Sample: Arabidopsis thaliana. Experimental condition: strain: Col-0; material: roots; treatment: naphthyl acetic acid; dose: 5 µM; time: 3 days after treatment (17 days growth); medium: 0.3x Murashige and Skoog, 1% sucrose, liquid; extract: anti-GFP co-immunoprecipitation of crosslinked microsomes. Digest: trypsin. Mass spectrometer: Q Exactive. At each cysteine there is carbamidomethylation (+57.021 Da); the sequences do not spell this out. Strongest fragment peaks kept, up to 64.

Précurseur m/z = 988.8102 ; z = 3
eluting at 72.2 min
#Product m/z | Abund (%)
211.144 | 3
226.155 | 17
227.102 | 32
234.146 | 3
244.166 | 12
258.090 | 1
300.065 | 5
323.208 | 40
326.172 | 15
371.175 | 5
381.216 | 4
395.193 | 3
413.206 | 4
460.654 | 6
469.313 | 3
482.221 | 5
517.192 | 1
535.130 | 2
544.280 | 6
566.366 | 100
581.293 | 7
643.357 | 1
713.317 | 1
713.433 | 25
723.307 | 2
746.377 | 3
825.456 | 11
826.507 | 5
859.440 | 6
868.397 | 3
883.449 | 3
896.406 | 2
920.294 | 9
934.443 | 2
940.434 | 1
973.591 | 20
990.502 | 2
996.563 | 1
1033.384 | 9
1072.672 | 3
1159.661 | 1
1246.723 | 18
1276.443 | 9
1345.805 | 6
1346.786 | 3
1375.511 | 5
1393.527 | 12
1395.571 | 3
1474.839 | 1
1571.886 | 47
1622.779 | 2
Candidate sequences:
1. (+42.01)-DCGCKPCICTVPEVSSVFIFPPKPK - strong
Chemical formula: C131H206N32O38S4; Monoisotopic mass: 2963.4054 Da; Mass error: +1.1 ppm; Intensity explained: 84%; Bond coverage: 14 of 24; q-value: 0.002; Observed mass: 2963.409 Da
Fragment ions:
y2-H2O 226.155
int(PE) 227.102
y2 244.166
int(PC) 258.090
b2-H2O 300.065
int(PPK) 323.208
int(VPE) 326.172
int(PCI) 371.175
int(PEVS) 413.206
b7 2+ 460.654
y4 469.313
b8 2+ 517.192
b4 535.130
y5 566.366
y6 713.433
y7 826.507
b7 920.294
y8 973.591
b8 1033.384
y9 1072.672
y11 1246.723
b10-H2O 1276.443
y12 1345.805
b11-H2O 1375.511
b11 1393.527
y13 1474.839
y14 1571.886